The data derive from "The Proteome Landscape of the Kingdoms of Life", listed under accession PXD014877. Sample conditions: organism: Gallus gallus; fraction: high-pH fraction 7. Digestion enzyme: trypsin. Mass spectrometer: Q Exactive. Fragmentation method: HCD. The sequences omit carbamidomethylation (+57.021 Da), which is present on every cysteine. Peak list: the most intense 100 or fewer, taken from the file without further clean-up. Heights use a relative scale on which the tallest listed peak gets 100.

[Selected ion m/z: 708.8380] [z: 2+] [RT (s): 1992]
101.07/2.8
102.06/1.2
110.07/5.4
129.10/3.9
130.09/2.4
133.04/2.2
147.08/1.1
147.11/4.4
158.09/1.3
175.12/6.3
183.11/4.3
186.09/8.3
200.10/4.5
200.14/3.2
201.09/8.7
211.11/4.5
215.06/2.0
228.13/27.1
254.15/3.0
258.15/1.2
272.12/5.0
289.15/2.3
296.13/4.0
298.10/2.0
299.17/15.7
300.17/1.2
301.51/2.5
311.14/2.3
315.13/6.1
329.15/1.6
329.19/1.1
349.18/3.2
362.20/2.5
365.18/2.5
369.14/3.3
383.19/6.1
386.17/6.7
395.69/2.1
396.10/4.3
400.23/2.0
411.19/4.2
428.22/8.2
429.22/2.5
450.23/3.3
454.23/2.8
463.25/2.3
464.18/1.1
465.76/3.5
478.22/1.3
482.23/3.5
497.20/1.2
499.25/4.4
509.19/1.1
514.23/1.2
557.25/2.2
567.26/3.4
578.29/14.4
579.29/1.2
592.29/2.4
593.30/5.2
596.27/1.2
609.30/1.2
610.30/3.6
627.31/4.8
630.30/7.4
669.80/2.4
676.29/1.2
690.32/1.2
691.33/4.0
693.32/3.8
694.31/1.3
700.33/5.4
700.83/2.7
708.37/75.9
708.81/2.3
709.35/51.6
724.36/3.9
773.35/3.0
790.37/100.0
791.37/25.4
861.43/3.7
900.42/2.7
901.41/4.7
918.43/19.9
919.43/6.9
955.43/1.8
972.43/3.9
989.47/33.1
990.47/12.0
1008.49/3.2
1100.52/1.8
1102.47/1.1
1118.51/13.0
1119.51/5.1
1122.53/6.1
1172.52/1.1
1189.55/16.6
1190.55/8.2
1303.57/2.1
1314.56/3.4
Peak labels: 790.37 -> y7 | 989.47 -> y9 | 228.13 -> b2 | 791.37 -> y7+i | 918.43 -> y8 | 1189.55 -> y11 | 299.17 -> b3 | 578.29 -> y5 | 1118.51 -> y10 | 990.47 -> y9+i | 201.09 -> int. AE | 186.09 -> int. NA | 1190.55 -> y11+i | 428.22 -> b4 | 919.43 -> y8+i | 386.17 -> int. NAEA | 175.12 -> y1 | 315.13 -> int. NAE | 700.33 -> prec-17^2 | 1119.51 -> y10+i | 272.12 -> int. AEA | 627.31 -> b6 | 901.41 -> y8-17 | 211.11 -> b2-17 | 200.10 -> int. AQ | 499.25 -> b5 | 411.19 -> b4-17 | 724.36 -> b7 | 972.43 -> y9-17 | 693.32 -> y6 | 482.23 -> b5-17 | 450.23 -> y4 | 349.18 -> y3 | 200.14 -> a2 | 773.35 -> y7-17 | 101.07 -> imm(Q) | 900.42 -> y8-18 | 429.22 -> b4+i | 395.69 -> y7^2 | 158.09 -> y1-17 | 102.06 -> imm(E) | 300.17 -> b3+i | 609.30 -> b6-18 | 676.29 -> y6-17 | 579.29 -> y5+i | 1172.52 -> y11-17
Suggested sequence: LNAEAQPDQTSSR
Match probability: 0.99
Mods: none | Formula: C56H93N19O24 | Mass error: -1.9 ppm | Explained intensity: 61% | Neutral mass: 1415.661 Da | Order taken from the database: L1-N2
Probable co-eluting peptide: GTHNFHNFTSQK/2 at m/z 709.33, with 147.11 -> y1 | 362.20 -> y3 | 463.25 -> y4 | 557.25 -> b5 | 694.31 -> b6 | 861.43 -> y7 | 1008.49 -> y8 | 1122.53 -> y9